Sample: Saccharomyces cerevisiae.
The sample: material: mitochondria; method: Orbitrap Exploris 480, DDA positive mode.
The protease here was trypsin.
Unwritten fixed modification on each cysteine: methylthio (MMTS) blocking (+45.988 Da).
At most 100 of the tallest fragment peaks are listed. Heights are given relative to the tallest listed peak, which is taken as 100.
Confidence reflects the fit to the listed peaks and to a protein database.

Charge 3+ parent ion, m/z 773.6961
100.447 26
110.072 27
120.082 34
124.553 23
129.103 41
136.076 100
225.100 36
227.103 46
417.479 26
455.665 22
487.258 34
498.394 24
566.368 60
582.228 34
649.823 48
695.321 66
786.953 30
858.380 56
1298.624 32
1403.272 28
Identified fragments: 487.258 y4; 1298.624 y11; 649.823 y11++; 225.100 b2 +SH; 582.228 b5 +ENN; 695.321 b6 +L; 858.380 b7 +Y; 129.103 y1-H2O; 227.103 PE internal; 110.072 H immonium; 136.076 Y immonium
Assignment: SHENNLYYPENTNQKPENK (prob. 90%)
Chemical formula: C99H147N29O36
Calculated mass: 2318.0564 Da
Mass error: +4.4 ppm
Protein match: Intermembrane lipid transfer protein VPS13 (VPS13, Q07878)
Position in protein: 1530-1548
Neutral mass: 2318.066 Da
Residues whose order the peaks leave open: S1-H2, E3-N5, P9-K15, P16-K19